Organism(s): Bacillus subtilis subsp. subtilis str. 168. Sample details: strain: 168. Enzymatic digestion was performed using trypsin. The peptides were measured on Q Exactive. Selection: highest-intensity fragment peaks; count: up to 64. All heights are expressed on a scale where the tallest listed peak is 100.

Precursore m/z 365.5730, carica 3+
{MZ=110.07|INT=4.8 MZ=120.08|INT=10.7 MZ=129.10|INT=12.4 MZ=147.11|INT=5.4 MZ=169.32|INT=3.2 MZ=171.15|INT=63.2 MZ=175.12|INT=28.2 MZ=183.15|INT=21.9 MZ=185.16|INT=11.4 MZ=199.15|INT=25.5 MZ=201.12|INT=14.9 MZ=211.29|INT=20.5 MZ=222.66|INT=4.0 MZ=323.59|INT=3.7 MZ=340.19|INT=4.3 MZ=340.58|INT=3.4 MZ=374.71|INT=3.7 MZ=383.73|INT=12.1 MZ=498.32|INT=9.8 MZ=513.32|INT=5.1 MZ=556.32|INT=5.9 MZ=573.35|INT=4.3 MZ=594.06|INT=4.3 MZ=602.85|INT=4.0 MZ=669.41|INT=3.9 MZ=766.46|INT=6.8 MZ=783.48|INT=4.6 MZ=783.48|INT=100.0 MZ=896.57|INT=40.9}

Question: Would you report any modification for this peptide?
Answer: Negative.

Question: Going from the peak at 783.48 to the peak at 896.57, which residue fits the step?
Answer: Gap of 113.09 observed, consistent with residue mass 113.08 for leucine or isoleucine (L/I).

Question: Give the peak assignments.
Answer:
171.15 a2+
175.12 y1+
199.15 b2+
222.66 y3++
340.19 int. PIE
383.73 y6-NH3++
498.32 y8++
556.32 y4-NH3+
573.35 y4+
669.41 y5-NH3+
766.46 y6-NH3+
783.48 y6+
896.57 y7+

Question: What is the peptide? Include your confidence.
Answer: VVIPIELRR
Confidence: almost certain, 99%